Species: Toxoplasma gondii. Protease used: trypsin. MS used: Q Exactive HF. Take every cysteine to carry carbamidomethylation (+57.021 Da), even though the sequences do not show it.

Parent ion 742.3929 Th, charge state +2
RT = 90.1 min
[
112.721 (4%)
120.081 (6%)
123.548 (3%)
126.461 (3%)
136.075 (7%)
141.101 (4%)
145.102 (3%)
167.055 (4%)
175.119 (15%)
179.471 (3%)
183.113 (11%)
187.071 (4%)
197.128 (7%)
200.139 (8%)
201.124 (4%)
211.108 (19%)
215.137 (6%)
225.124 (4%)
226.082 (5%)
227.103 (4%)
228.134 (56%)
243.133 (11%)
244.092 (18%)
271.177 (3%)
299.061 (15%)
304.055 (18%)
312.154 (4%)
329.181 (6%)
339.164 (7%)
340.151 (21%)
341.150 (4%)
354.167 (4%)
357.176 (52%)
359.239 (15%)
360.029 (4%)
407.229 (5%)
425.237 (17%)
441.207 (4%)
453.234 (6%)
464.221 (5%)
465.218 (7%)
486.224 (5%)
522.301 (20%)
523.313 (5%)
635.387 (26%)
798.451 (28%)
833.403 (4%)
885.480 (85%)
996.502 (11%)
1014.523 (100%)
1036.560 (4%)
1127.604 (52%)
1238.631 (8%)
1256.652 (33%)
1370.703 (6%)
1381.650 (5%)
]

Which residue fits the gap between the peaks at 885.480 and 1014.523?
The distance between the peaks is 129.043, which fits the residue mass of glutamate (E), 129.043.

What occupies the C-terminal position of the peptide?
Arginine (R).

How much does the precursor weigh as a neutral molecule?
In daltons, 1482.771, from (m/z − 1.00728) × 2.

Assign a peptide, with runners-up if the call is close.
  LNELESYLYALR | 99%

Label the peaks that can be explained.
  136.075 imm. Y
  175.119 y1
  200.139 a2
  211.108 b2-NH3
  215.137 internal-EL-CO
  225.124 internal-EL-H2O
  226.082 internal-NE-H2O
  228.134 b2
  243.133 internal-EL
  244.092 internal-NE
  271.177 y2-NH3
  329.181 a3
  339.164 b3-H2O
  340.151 b3-NH3
  357.176 b3
  359.239 y3
  453.234 b4-NH3
  522.301 y4
  635.387 y5
  798.451 y6
  885.480 y7
  1014.523 y8
  1127.604 y9
  1238.631 y10-H2O
  1256.652 y10
  1370.703 y11